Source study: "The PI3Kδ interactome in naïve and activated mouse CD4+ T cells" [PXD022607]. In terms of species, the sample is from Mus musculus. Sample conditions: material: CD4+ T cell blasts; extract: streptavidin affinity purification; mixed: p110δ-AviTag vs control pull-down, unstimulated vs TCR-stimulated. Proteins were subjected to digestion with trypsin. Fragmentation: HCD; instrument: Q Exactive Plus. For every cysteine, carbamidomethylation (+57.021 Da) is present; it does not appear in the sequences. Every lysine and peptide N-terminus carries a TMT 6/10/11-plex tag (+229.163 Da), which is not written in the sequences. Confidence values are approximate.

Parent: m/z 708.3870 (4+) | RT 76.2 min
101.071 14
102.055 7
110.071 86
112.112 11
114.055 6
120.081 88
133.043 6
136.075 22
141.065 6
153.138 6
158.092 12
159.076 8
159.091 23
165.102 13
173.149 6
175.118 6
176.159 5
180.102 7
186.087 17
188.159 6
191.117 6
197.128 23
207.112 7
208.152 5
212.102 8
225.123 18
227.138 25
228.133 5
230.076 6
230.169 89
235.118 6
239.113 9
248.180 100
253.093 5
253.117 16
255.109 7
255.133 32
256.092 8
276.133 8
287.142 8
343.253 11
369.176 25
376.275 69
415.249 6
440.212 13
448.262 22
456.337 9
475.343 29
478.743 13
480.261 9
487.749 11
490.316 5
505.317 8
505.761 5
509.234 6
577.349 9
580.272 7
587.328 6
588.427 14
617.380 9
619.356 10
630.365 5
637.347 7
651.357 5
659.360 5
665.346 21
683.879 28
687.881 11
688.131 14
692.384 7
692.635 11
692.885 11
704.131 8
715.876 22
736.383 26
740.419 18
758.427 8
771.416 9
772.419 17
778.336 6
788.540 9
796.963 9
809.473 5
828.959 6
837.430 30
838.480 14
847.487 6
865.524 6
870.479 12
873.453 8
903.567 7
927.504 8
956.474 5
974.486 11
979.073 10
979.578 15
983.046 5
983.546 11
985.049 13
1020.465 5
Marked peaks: immonium Q 101.071 | immonium E 102.055 | immonium H 110.071 | immonium C(cam) 133.043 | intact tag 230.169 | y1 376.275 | y6-H2O++ 478.743 | b6++ 480.261 | y6++ 487.749 | y2 505.317 | b8++ 587.328 | b9++ 651.357 | y3 665.346 | prec-CH4SO++++ 692.384 | prec-CH4SO++++ 13C 692.635 | prec-CH4SO++++ 13C2 692.885 | prec-NH3++++ 704.131 | b10++ 715.876 | y4 736.383 | b11++ 772.419 | b12++ 828.959 | y5 837.430 | b13-H2O++ 870.479 | y14-H2O++ 927.504 | y6-H2O 956.474 | y6 974.486
Possible sequences:
  M(ox)RLPTDTLQELLTVHTACEK (confidence 0.90)
Mods: oxidation on M1
Monoisotopic mass: 2829.5134 Da
Error: +1.9 ppm
Intensity explained: 35%
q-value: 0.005
Species: Mus musculus